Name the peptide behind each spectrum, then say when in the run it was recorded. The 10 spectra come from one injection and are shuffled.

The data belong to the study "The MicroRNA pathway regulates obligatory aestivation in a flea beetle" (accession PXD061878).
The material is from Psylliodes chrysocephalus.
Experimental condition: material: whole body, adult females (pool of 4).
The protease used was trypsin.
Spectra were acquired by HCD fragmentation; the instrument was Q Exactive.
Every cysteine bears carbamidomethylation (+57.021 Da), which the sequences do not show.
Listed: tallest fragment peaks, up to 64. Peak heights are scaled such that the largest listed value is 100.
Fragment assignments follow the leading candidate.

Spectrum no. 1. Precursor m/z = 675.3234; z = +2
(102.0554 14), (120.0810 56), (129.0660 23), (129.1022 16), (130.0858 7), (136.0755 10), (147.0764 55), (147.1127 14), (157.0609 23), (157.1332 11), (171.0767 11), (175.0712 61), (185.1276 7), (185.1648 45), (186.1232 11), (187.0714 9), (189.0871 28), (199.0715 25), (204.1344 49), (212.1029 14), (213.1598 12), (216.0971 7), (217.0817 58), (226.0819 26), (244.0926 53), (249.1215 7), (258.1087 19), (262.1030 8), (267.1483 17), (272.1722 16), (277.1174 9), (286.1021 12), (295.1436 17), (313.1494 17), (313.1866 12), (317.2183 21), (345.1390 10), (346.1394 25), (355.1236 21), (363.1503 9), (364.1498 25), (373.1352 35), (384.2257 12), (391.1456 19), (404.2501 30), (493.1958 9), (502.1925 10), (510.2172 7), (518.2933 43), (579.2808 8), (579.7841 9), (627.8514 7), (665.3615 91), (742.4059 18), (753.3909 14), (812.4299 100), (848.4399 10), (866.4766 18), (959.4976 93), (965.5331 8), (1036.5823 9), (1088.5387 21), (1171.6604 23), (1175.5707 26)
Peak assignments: E immonium (102.06); F immonium (120.08); y1-18 (129.10); y1-17 (130.09); a2 (147.08); y1 (147.11); b2-18 (157.06); b2 (175.07); y2-18 (186.12); SE-28 internal (189.09); SE-18 internal (199.07); y2 (204.13); SE internal (217.08); b3-18 (244.09); EF-28 internal (249.12); b3 (262.10); FF-28 internal (267.15); EF internal (277.12); FF internal (295.14); y3 (317.22); SEF-18 internal (346.14); a4 (363.15); SEF internal (364.15); b4-18 (373.14); b4 (391.15); y4 (404.25); y5 (518.29); y10-18^2 (579.28); y10-18^2+i (579.78); y6 (665.36); y7 (812.43); y8 (959.50); y9 (1088.54); y10 (1175.57)
Interpretation: SSSEFFFNSLGK 0.99
RT: 52.8 min

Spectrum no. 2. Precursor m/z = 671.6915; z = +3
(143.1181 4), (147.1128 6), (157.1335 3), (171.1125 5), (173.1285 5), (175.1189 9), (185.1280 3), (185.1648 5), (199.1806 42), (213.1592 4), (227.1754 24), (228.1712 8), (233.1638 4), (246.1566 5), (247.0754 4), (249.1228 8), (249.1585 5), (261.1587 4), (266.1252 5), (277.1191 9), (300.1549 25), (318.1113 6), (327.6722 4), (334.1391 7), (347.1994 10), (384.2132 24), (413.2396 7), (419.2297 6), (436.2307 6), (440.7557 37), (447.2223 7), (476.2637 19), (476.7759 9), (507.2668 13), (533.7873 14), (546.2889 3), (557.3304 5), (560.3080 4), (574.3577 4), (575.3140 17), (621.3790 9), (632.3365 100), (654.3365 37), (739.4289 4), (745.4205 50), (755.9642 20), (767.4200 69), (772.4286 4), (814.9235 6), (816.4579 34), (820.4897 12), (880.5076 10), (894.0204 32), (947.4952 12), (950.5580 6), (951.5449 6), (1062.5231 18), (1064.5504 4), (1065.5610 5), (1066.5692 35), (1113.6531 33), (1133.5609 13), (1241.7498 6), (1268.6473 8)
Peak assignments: AV-28 internal (143.12); LA-28 internal (157.13); AV internal (171.11); y1 (175.12); LA internal (185.13); LL-28 internal (199.18); LL internal (227.18); FL-28 internal (233.16); y2 (246.16); DM internal (247.08); FL internal (261.16); b2 (266.13); LAD internal (300.15); ADM internal (318.11); b6^2 (327.67); b7^2 (384.21); LLAD internal (413.24); b4 (436.23); b8^2 (440.76); b5 (507.27); b10^2 (533.79); y5 (575.31); y6 (632.34); b6 (654.34); a7 (739.43); y7 (745.42); b7 (767.42); y8 (816.46); b8 (880.51); y9 (947.50); b9 (951.54); y10 (1062.52); b10 (1066.57); y11 (1133.56); b12 (1268.65)
Interpretation: HQAVAFLLADMAIGVETAR 0.99
RT: 75.0 min

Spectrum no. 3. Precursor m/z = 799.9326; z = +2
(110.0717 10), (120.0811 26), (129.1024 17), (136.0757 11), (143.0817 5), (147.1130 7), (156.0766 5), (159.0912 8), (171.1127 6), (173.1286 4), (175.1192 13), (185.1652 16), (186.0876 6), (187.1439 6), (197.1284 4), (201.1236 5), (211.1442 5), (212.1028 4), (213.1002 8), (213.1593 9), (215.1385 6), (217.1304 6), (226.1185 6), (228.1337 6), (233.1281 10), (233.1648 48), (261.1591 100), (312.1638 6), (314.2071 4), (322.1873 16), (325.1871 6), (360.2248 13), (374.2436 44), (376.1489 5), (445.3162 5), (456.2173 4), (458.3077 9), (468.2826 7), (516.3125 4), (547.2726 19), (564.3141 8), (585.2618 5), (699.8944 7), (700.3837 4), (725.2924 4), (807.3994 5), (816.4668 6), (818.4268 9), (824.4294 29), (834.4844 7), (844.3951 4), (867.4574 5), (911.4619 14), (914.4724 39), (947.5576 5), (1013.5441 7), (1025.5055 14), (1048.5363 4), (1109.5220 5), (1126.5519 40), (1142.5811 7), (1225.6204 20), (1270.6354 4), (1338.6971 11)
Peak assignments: F immonium (120.08); y1-18 (129.10); Y immonium (136.08); y1 (147.11); VT-28 internal (173.13); LV-28 internal (185.17); VT internal (201.12); LV internal (213.16); a2 (233.16); b2 (261.16); LVT internal (314.21); y3 (360.22); b3 (374.24); y5 (564.31); y7-17 (807.40); y7 (824.43); y8 (911.46); y9 (1025.51); y10-17 (1109.52); y10 (1126.55); y11 (1225.62); b12 (1338.70)
Interpretation: LFLVTNSPYGFVNK 0.99
Another precursor seems to contribute: AAGQQEVPWDILDR, charge 2, m/z 799.40; its peaks: b2 (143.08); y1 (175.12); b5 (456.22); y4 (516.31); b6 (585.26); y7 (914.47); y8 (1013.54); y9 (1142.58); y10 (1270.64)
RT: 62.4 min

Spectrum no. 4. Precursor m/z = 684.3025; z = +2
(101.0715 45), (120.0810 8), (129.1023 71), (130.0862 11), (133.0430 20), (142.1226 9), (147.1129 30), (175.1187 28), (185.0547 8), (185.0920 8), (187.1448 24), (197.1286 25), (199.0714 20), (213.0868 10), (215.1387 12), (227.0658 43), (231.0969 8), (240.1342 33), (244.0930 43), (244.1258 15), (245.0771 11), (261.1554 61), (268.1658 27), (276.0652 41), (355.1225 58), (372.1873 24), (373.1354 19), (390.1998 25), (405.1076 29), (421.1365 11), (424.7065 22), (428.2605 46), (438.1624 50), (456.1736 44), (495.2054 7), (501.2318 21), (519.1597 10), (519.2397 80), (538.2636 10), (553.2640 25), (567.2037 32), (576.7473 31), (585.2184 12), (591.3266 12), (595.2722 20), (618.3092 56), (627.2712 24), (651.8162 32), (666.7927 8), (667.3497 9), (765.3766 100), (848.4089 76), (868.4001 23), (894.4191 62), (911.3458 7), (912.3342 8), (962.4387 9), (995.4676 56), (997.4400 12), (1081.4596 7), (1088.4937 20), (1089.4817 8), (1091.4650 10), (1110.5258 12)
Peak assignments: Q immonium (101.07); F immonium (120.08); y1-18 (129.10); y1-17 (130.09); y1 (147.11); TE-18 internal (213.09); b2-18 (227.07); TE internal (231.10); DQ internal (244.09); y2-17 (244.13); b2 (245.08); y2 (261.16); b3-18 (355.12); y3-18 (372.19); b3 (373.14); y3 (390.20); b4-18 (456.17); y4-18 (501.23); y4 (519.24); y9-18^2 (553.26); b5-18 (585.22); y5 (618.31); y6 (765.38); y7 (894.42); y8 (995.47)
Interpretation: EDQTEFVEENK 0.99
RT: 21.1 min

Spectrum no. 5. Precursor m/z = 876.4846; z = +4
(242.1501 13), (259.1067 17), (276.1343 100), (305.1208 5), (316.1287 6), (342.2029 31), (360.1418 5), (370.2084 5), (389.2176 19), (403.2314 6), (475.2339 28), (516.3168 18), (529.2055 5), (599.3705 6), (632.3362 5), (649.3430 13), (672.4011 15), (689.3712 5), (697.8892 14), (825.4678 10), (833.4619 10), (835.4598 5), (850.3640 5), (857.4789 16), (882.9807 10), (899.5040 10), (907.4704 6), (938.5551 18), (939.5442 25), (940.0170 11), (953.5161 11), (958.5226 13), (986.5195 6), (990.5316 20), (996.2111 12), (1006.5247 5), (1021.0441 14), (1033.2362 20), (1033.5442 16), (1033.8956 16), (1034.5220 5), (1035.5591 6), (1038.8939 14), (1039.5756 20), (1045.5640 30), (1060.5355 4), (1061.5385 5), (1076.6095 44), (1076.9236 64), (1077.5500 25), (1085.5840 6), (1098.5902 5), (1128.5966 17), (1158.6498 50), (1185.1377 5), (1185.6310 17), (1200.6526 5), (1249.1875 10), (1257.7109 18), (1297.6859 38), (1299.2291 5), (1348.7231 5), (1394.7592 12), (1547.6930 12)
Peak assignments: QL internal (242.15); b2-17 (259.11); b2 (276.13); ILD internal (342.20); QLQ internal (370.21); b3 (389.22); y3 (403.23); y4 (516.32); y6 (672.40); y13-17^2 (689.37); y13^2 (697.89); y16^2 (825.47); y8 (857.48); y17^2 (882.98); b7 (907.47); y18^2 (939.54); y26^3 (953.52); y9 (958.52); y27^3 (996.21); b8 (1006.52); y19^2 (1021.04); y28^3 (1038.89); y10 (1045.56); y29^3 (1076.61); y21^2 (1128.60); y11 (1158.65); y22^2 (1185.14); y23^2 (1249.19); y12 (1257.71); y13 (1394.76)
Interpretation: FQLQQYVVKLSQYIDALAHVLSTGQGVILDR 0.99
RT: 93.5 min

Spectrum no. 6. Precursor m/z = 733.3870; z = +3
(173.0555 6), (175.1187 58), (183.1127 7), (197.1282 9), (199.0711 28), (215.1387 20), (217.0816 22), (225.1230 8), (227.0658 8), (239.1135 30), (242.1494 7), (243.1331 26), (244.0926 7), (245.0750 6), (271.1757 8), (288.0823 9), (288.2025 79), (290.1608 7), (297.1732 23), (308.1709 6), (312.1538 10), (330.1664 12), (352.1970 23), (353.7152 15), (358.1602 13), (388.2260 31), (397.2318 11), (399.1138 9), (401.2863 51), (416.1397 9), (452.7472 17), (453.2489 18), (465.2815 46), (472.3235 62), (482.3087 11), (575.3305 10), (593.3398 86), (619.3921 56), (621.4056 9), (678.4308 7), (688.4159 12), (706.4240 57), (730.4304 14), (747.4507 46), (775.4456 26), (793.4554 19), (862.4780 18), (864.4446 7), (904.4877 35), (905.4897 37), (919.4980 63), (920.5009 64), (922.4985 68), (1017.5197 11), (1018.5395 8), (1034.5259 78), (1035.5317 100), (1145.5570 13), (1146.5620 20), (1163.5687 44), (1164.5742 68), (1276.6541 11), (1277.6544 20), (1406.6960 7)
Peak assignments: DG internal (173.06); y1 (175.12); TI-18 internal (197.13); SE-18 internal (199.07); TI internal (215.14); SE internal (217.08); EL-18 internal (225.12); ED-18 internal (227.07); b2 (239.11); LQ internal (242.15); EL internal (243.13); DQ internal (244.09); ED internal (245.08); y2-17 (271.18); DGD internal (288.08); y2 (288.20); b5^2 (297.17); LSE-18 internal (312.15); LSE internal (330.17); b3 (352.20); b6^2 (353.72); LED internal (358.16); b7-18^2 (388.23); b7^2 (397.23); y3 (401.29); DGDQ internal (416.14); b8-18^2 (452.75); b8-18^2+i (453.25); b4 (465.28); y4 (472.32); b5-18 (575.33); b5 (593.34); y5 (619.39); a6 (678.43); b6-18 (688.42); b6 (706.42); y6-17 (730.43); y6 (747.45); b7-18 (775.45); b7 (793.46); y7 (862.48); b8-18 (904.49); b8-18+i (905.49); y8 (919.50); y8+i (920.50); b8 (922.50); y9 (1034.53); y9+i (1035.53); y10-18 (1145.56); y10 (1163.57); y11 (1276.65)
Interpretation: HTILQLSELEDGDQFAIIR 0.99
RT: 68.9 min

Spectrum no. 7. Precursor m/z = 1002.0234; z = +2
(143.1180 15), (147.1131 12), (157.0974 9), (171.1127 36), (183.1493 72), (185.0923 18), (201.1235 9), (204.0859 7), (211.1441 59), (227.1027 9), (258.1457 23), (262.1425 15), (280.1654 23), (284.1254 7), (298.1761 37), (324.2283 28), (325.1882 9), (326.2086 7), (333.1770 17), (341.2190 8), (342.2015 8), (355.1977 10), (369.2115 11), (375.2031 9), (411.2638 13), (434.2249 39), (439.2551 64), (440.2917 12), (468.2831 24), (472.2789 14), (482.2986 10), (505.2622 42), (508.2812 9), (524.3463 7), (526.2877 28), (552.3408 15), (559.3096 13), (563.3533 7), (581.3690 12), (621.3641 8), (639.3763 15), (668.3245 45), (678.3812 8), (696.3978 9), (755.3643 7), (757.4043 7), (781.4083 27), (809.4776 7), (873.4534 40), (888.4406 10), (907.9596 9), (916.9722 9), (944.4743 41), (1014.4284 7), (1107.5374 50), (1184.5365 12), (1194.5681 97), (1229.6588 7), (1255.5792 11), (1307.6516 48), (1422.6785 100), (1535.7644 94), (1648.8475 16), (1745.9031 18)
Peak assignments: a2 (143.12); y1 (147.11); SP-28 internal (157.10); b2 (171.11); PI-28 internal (183.15); SP internal (185.09); LS internal (201.12); PI internal (211.14); b3 (258.15); y2 (262.14); SPI-18 internal (280.17); SPI internal (298.18); PIL internal (324.23); y3 (333.18); ILD internal (342.20); b4 (355.20); ASPI internal (369.21); SPIL internal (411.26); y4 (434.22); PILD internal (439.26); b5 (468.28); y5 (505.26); PILDL internal (552.34); b6-18 (563.35); b6 (581.37); PILDLS internal (639.38); y6 (668.32); b7-18 (678.38); b7 (696.40); y7 (781.41); b8 (809.48); y15^2 (873.45); y16-18^2 (907.96); y16^2 (916.97); y8 (944.47); y9 (1107.54); y10 (1194.57); y11 (1307.65); y12 (1422.68); y13 (1535.76); y14 (1648.85); y15 (1745.90)
Interpretation: VASPILDLSYYLYATADK 0.99
RT: 83.3 min

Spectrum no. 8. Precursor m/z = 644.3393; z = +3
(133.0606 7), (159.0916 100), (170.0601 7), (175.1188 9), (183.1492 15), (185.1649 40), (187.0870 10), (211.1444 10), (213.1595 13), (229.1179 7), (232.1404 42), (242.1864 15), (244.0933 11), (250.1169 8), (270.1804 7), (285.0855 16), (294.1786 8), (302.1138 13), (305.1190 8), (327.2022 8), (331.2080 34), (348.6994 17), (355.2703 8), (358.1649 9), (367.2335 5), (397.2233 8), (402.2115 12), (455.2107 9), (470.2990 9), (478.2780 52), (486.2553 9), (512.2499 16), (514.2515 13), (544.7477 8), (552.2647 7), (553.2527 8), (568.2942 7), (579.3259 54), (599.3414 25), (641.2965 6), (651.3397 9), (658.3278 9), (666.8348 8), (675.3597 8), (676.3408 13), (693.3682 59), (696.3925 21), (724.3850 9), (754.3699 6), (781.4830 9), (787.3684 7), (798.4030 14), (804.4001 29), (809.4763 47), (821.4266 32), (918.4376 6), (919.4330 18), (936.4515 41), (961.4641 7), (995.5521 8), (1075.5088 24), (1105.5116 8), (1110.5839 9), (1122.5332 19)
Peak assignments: W immonium (159.09); y1 (175.12); PL-28 internal (183.15); PL internal (211.14); ID internal (229.12); y2 (232.14); b2 (242.19); DQ internal (244.09); WD internal (302.11); y3 (331.21); b6^2 (348.70); b3 (355.27); PLW internal (397.22); y7-18^2 (402.21); IDEP internal (455.21); b4 (470.30); y4 (478.28); KIDE internal (486.26); PLWD internal (512.25); y9-17^2 (553.25); y5 (579.33); b5 (599.34); y11-17^2 (658.33); y11^2 (666.83); y6-18 (675.36); y6-17 (676.34); y6 (693.37); b6 (696.39); a7 (781.48); y7-17 (804.40); b7 (809.48); y7 (821.43); y8-18 (918.44); y8-17 (919.43); y8 (936.45); b8 (995.55); y9-17 (1105.51); b9 (1110.58); y9 (1122.53)
Interpretation: IKIDEPLWDQNTFVGR 0.99
Another precursor seems to contribute: LVNYFVEEFK, charge 2, m/z 644.33; its peaks: b2 (213.16); y2 (294.18); b3 (327.20); y4 (552.26); y6 (798.40); y7 (961.46); y8 (1075.51)
RT: 56.2 min

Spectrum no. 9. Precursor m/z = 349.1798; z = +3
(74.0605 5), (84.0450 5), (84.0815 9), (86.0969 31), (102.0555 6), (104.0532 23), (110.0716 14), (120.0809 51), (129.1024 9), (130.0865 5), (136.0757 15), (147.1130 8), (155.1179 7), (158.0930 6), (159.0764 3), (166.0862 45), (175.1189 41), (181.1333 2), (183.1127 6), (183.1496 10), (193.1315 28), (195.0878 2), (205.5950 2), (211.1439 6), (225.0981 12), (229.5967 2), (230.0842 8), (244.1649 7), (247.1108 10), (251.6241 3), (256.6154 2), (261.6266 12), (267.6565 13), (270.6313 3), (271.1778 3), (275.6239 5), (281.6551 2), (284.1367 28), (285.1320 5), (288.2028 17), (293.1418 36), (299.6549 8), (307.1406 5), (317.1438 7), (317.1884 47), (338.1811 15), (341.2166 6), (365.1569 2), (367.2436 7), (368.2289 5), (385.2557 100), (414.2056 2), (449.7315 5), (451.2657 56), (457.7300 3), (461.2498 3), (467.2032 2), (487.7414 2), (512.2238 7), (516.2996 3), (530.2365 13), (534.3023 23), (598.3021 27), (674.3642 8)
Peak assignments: T immonium (74.06); L/I immonium (86.10); M immonium (104.05); H immonium (110.07); F immonium (120.08); y1-17 (158.09); GT internal (159.08); y1 (175.12); PI-28 internal (183.15); y3^2 (193.13); HG internal (195.09); PI internal (211.14); SH internal (225.10); b5-18^2 (256.62); y2-17 (271.18); y2 (288.20); y3-18 (367.24); y3-17 (368.23); y3 (385.26); y8^2 (449.73); b5-18 (512.22); y4 (516.30); b5 (530.24); y6 (674.36)
Interpretation: FSHGTMPIR 0.99
RT: 18.8 min

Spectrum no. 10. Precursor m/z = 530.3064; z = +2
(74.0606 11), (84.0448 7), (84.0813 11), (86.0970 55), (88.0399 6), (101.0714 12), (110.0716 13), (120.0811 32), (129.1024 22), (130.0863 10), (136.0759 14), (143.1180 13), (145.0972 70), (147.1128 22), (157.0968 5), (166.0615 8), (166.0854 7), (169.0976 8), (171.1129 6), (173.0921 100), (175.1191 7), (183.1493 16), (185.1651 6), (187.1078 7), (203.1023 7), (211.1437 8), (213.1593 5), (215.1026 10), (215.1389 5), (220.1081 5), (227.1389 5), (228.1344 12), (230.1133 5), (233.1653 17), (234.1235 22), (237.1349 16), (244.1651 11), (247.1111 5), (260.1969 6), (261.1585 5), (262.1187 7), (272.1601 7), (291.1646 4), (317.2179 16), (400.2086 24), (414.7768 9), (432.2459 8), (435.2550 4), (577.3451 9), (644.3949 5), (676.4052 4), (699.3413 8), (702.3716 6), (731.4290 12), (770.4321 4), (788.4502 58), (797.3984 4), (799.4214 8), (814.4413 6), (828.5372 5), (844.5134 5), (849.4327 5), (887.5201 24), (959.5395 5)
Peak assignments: a1 (74.06); K-17 immonium (84.08); L/I immonium (86.10); D immonium (88.04); y1-18 (129.10); y1-17 (130.09); AV-28 internal (143.12); a2 (145.10); y1 (147.11); VG internal (157.10); AV internal (171.11); b2 (173.09); IV-28 internal (185.17); VD-28 internal (187.11); IV internal (213.16); VD internal (215.10); AVG internal (228.13); a3 (244.17); y2 (260.20); b3 (272.16); y3 (317.22); y4 (432.25); y9-18^2 (435.26); y6 (644.39); y7 (731.43); y8 (788.45); y9 (887.52)
Interpretation: TAVGSIVDGLK 0.99
RT: 37.9 min